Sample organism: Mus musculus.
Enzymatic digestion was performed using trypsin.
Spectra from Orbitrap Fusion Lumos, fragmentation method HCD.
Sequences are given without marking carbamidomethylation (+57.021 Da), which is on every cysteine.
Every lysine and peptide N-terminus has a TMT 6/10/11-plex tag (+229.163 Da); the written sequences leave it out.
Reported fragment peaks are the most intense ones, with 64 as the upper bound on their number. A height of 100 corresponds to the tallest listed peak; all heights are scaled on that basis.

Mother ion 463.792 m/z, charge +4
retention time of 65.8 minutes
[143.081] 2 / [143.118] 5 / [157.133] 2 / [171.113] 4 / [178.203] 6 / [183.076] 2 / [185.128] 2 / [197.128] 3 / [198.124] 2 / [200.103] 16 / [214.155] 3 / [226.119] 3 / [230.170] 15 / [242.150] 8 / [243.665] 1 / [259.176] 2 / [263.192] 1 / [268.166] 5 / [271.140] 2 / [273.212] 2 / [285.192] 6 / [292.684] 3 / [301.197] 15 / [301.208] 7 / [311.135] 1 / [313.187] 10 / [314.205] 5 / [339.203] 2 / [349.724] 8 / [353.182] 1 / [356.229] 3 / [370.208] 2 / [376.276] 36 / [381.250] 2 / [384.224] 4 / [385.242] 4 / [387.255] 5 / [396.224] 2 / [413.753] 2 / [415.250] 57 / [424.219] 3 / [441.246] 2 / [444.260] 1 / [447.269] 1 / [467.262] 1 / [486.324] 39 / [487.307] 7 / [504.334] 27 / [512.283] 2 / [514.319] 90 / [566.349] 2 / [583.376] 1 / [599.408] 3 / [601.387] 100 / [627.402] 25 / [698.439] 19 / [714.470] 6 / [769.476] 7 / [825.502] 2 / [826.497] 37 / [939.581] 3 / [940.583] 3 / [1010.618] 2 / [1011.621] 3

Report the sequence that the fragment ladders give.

The precursor ion (m/z 463.792, charge 4+) has a neutral mass of 1851.139 Da.

Reading the y ions from the C-terminus, with water plus a proton (19.018) as the start:
y1 376.276: +357.258 = K(+229.16)
y2 504.334: +128.058 = Q
y3 601.387: +97.053 = P
y4 714.470: +113.083 = L/I
Spacing between the final y ion and MH+: 1137.68 = a gap (residues unknown)

b ions, from the N-terminus, starting at a proton (1.007):
b1 301.208: +300.201 = A with the terminal +229.16
b2 415.250: +114.042 = N
b3 514.319: +99.069 = V
b4 627.402: +113.083 = L/I
b5 698.439: +71.037 = A
b6 769.476: +71.037 = A
b7 826.497: +57.021 = G
b8 939.581: +113.084 = L/I
b9 1010.618: +71.037 = A

From b 1010.618, y 714.470 and the neutral mass: 128.07 = Q

The peptide assignment is ANVIAAGLAQIPQK, for which the calculated mass is 1851.135 Da. These steps cannot tell L from I.

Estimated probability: 0.99
Fragment ions:
m/z 143.081: int AA
m/z 143.118: int GL-CO
m/z 157.133: int IA-CO
m/z 171.113: int GL
m/z 185.128: int IA
m/z 198.124: int PQ-CO
m/z 200.103: int AQ
m/z 214.155: int QI-CO
m/z 226.119: int PQ
m/z 230.170: whole tag
m/z 242.150: int QI
m/z 273.212: a1
m/z 292.684: y3-NH3²⁺
m/z 301.197: y3²⁺
m/z 301.208: b1
m/z 313.187: int LAQ
m/z 339.203: int QIP
m/z 370.208: int GLAQ
m/z 376.276: y1
m/z 387.255: a2
m/z 415.250: b2
m/z 467.262: int QIPQ
m/z 486.324: a3
m/z 487.307: y2-NH3
m/z 504.334: y2
m/z 514.319: b3
m/z 583.376: y3-H2O
m/z 599.408: a4
m/z 601.387: y3
m/z 627.402: b4
m/z 698.439: b5
m/z 714.470: y4
m/z 769.476: b6
m/z 825.502: y5-NH3
m/z 826.497: b7
m/z 939.581: b8
m/z 940.583: b8 13C
m/z 1010.618: b9